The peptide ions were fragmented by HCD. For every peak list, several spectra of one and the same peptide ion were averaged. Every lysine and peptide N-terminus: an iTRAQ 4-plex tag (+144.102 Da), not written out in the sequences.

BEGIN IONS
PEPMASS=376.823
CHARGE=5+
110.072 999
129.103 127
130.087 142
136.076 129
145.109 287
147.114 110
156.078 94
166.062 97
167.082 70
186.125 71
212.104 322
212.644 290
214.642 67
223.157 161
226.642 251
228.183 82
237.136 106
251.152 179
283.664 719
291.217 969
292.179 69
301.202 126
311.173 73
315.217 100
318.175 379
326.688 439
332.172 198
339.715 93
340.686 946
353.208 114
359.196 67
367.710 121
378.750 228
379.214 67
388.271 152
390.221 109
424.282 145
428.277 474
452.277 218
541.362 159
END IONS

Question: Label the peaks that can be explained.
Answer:
291.217,y1+
428.277,y2+
214.642,y2++
541.362,y3+
339.715,y4++
315.217,b2+
452.277,b3+
226.642,b3++
283.664,b4++
340.686,b5++
390.221,b6++
332.172,b5-NH3++
424.282,a3+
212.104,int PN
223.157,int HL-CO
237.136,int VH
251.152,int HL
311.173,int PNV
110.072,immonium H
145.109,whole tag

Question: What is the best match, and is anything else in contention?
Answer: VAHNNVLPNVHLHK
Confidence: high
Not ruled out: -

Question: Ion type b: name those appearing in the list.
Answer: b2, b3, b4, b5 and b6.

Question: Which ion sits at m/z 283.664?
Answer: At m/z 283.664: b4++, corresponding to the first 4 residues (VAHN), charge 2+.